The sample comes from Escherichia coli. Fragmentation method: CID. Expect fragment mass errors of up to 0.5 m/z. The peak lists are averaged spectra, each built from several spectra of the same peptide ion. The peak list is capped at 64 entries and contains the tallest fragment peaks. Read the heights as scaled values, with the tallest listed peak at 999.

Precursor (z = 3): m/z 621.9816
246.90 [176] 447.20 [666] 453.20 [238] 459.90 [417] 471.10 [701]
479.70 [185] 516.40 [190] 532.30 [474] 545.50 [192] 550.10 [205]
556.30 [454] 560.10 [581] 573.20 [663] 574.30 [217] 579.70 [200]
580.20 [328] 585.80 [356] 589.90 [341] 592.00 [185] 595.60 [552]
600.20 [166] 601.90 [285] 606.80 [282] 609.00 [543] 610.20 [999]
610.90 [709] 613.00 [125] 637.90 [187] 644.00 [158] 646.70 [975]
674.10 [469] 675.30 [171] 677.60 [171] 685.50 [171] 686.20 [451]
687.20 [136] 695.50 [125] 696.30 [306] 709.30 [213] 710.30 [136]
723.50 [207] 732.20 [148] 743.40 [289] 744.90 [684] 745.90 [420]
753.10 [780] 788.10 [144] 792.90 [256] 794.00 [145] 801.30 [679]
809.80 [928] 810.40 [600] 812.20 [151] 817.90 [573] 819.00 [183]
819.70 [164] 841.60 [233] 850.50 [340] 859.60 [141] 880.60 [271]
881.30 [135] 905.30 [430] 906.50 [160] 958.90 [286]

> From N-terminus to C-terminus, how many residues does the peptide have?
Its length is 17 residues.

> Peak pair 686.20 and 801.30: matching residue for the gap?
The gap equals 115.10 and corresponds to aspartate (D), which has a residue mass of 115.03.

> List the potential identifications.
M[Oxidation]NVVILDTGC[Carbamidomethyl]ANLNSVK [0.99]

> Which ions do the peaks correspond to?
y4	447.20
y6	674.10
y8	905.30
y8^2	453.20
y10^2	532.30
y11^2	589.90
y12^2	646.70
b4	459.90
b5	573.20
b6	686.20
b7	801.30
b11^2	595.60
b13^2	709.30
b15^2	809.80
y5 or b10^2	560.10
b5+i	574.30
b6+i	687.20

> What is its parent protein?
Imidazole glycerol phosphate synthase subunit HisH (hisH, P60595), residues 1 to 17.

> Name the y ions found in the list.
y4, y6, y8, y10, y11 and y12.

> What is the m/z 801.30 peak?
At m/z 801.30: b7, corresponding to the first 7 residues (MNVVILD), charge 1+.